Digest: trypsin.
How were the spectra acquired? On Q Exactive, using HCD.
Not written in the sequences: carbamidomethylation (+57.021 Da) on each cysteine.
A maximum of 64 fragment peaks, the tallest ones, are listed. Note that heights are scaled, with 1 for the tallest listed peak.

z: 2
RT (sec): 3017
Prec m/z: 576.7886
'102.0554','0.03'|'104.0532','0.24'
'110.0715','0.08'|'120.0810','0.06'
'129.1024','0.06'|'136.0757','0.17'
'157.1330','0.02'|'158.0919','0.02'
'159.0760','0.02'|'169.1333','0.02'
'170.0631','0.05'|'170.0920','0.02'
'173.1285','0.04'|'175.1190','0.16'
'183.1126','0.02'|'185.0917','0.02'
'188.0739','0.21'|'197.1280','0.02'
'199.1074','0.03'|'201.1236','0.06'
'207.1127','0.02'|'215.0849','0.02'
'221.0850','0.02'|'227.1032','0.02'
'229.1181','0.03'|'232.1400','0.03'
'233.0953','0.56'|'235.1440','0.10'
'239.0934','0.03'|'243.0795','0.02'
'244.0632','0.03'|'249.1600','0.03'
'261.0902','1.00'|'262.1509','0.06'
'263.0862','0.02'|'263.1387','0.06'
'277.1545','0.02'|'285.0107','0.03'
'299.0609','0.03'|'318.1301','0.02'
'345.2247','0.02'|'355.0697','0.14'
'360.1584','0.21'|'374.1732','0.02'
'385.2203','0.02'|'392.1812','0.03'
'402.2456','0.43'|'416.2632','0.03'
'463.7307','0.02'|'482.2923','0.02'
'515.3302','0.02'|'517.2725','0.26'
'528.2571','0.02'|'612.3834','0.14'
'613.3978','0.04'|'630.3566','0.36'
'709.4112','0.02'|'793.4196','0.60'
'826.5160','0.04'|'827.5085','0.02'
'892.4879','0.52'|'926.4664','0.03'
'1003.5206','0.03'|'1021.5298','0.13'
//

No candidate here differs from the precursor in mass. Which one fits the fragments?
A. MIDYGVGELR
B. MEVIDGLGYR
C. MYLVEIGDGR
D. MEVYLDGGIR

Answer: D
b and y ions with a match: 5 for A, 6 for B, 4 for C and 10 for D.

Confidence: 0.99
What each peak is: 102.0554 imm. E; 104.0532 imm. M; 136.0757 imm. Y; 158.0919 y1-NH3; 175.1190 y1; 201.1236 internal EV-CO; 229.1181 internal EV; 233.0953 a2; 235.1440 internal VY-CO; 243.0795 b2-H2O; 249.1600 internal YL-CO; 261.0902 b2; 263.1387 internal VY; 277.1545 internal YL; 345.2247 y3; 360.1584 b3; 374.1732 internal EVY-H2O; 385.2203 y4-NH3; 392.1812 internal EVY; 402.2456 y4; 517.2725 y5; 630.3566 y6; 793.4196 y7; 892.4879 y8; 1003.5206 y9-H2O; 1021.5298 y9